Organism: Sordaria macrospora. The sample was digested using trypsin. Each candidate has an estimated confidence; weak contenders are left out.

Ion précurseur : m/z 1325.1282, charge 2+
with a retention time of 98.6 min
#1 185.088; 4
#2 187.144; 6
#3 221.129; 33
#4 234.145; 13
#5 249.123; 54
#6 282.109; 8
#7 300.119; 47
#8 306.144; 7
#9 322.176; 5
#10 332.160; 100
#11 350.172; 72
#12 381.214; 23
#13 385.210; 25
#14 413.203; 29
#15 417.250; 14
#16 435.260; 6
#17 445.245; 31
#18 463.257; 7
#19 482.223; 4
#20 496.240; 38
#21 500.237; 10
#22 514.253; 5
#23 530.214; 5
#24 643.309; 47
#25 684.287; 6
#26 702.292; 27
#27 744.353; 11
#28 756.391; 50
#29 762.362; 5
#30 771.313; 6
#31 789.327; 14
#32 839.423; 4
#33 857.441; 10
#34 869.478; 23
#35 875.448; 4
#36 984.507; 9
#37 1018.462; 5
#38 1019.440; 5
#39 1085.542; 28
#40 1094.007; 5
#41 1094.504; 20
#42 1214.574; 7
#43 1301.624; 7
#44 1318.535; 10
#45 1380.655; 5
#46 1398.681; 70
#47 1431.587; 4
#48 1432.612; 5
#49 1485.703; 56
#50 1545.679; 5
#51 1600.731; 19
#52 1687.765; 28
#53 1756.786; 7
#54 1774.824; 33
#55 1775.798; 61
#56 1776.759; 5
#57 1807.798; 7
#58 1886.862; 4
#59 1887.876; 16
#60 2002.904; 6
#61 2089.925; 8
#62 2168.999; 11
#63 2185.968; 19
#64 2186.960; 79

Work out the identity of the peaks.
a2+ = 221.129 | y2+ = 234.145 | b2+ = 249.123 | PSD-H2O internal = 282.109 | PSD internal = 300.119 | a3+ = 322.176 | b3-H2O+ = 332.160 | b3+ = 350.172 | y3+ = 381.214 | LPSD internal = 413.203 | a4+ = 435.260 | b4-H2O+ = 445.245 | b4+ = 463.257 | y4+ = 496.240 | PSDIS internal = 500.237 | y5+ = 643.309 | b7-H2O+ = 744.353 | y6+ = 756.391 | b7+ = 762.362 | b8-H2O+ = 857.441 | y7+ = 869.478 | b8+ = 875.448 | y8+ = 984.507 | y9+ = 1085.542 | y20++ = 1094.007 | y10+ = 1214.574 | y11+ = 1301.624 | y12-H2O+ = 1380.655 | y12+ = 1398.681 | y13+ = 1485.703 | y14+ = 1600.731 | y15+ = 1687.765 | y16-H2O+ = 1756.786 | y16+ = 1774.824 | y17+ = 1887.876 | y18+ = 2002.904 | y19+ = 2089.925 | y20-H2O+ = 2168.999 | y20+ = 2186.960

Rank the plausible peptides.
TFTLPSDISSDSPSETDILFDFSK (0.99)

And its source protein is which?
Glucose-6-phosphate isomerase (SMACR_00816, A0A8S9A3C7), residues 43 to 66.